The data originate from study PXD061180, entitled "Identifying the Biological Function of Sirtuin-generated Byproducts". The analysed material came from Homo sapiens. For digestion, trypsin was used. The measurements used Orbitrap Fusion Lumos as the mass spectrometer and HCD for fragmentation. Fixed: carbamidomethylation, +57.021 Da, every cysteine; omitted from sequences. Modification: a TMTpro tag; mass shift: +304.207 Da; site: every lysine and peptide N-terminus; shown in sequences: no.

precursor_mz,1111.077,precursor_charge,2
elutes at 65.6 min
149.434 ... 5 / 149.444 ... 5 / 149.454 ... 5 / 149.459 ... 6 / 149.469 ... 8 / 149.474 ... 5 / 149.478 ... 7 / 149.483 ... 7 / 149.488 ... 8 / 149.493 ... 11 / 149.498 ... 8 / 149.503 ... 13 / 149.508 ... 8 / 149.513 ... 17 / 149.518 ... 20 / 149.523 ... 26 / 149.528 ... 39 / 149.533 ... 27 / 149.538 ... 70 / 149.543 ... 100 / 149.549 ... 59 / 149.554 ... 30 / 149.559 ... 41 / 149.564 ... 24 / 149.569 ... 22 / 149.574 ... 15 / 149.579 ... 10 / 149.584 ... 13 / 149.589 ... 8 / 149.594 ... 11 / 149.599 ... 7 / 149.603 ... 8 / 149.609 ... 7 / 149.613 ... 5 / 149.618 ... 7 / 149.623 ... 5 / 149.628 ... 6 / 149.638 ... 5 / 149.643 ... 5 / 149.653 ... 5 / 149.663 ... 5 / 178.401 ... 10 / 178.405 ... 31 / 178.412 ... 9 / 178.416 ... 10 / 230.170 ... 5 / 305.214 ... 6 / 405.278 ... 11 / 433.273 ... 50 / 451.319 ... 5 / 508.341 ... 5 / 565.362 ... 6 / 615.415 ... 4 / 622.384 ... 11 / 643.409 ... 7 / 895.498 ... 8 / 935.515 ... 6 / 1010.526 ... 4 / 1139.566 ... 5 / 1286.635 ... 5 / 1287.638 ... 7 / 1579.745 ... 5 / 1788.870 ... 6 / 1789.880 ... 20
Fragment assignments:
m/z 451.319: y1 +K
m/z 508.341: y2 +G
m/z 565.362: y3 +G
m/z 622.384: y4 +G
m/z 895.498: y6 +CL
m/z 1010.526: y7 +D
m/z 1139.566: y8 +E
m/z 1286.635: y9 +F
m/z 1788.870: y13
m/z 433.273: b1 +Q
m/z 643.409: b3 +PL
m/z 935.515: b5 +YE
m/z 405.278: a1
m/z 615.415: a3
m/z 305.214: tag ion
m/z 1287.638: y9 isotope
Likeliest peptide: QPLYEFEDCLGGGK
Chance of being right: 90%
Bonds covered: 10 of 13
Protein match: Ubiquitin-like modifier-activating enzyme ATG7 (ATG7, O95352)
Protein positions: 398-411
Organism: Homo sapiens
Residues whose order the peaks leave open: P2-L3, Y4-E5, C9-L10